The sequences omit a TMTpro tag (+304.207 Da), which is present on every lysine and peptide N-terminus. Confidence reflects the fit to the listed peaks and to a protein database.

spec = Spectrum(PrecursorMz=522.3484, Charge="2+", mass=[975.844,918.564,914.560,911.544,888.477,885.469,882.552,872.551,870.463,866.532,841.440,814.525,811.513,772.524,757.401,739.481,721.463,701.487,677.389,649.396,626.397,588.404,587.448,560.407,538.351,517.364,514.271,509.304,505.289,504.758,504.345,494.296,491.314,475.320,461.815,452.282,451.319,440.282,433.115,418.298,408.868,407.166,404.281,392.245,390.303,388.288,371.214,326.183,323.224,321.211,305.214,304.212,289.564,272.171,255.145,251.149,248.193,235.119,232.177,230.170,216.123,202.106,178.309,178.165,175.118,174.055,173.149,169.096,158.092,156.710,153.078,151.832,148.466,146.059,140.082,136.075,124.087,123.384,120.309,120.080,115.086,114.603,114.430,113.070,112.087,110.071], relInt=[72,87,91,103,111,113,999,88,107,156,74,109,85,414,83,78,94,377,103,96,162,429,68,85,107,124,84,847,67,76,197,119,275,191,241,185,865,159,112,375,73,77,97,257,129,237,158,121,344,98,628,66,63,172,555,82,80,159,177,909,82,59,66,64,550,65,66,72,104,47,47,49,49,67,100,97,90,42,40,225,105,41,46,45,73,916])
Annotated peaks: y_1 +R 175.118, y_2 +P 272.171, y_6 626.397, b_1 +L 418.298, b_2 +G 475.320, b_3 +L 588.404, b_4 +L 701.487, b_5 +A 772.524, y_1-NH3 158.092, y_2-NH3 255.145, y_3-NH3 326.183, a_1 390.303, a_3 560.407, R-NH3 immonium 112.087, intact tag 305.214
Best hit: LGLLAPR
ID confidence: probable
Mods: only the fixed ones
Calculated mass: 1042.6824 Da
Bond coverage: 6 of 6
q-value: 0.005
Taxon: Mus musculus
Order taken from the database: none

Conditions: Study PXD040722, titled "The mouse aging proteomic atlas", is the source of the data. The sample derives from Mus musculus. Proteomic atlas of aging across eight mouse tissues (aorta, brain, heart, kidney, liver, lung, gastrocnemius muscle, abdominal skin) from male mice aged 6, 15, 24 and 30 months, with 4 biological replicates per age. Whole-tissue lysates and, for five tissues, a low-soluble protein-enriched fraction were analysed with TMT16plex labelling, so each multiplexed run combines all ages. Experimental condition: strain: C57BL/6J; genotype: wild type; mixed in run: ages 6, 15, 24 and 30 months. Enzyme: trypsin. Mass spectrometer: Orbitrap Fusion Lumos.